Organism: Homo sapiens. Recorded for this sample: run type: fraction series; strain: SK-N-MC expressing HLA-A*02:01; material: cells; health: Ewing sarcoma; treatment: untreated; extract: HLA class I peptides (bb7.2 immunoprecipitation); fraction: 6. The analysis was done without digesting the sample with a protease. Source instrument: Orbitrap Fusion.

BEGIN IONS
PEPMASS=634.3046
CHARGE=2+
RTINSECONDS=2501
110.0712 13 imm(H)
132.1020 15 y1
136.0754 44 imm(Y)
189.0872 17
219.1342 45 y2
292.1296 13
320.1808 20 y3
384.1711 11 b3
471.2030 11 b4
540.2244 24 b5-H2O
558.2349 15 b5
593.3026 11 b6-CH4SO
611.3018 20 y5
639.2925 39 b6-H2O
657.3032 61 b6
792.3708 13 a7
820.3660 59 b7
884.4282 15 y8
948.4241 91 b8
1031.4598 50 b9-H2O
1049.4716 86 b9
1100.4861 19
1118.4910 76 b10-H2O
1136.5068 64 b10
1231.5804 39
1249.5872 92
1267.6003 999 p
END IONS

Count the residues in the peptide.
A total of 11 residues.

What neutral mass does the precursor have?
1266.595 Da, i.e. (m/z − 1.00728) × 2.

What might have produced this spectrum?
VM(ox)HSSVYQTSL [high, 99%]

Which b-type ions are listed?
b3, b4, b5, b6, b7, b8, b9 and b10.

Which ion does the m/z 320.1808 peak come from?
m/z 320.1808 = y3; the last 3 residues (TSL), charge 1+.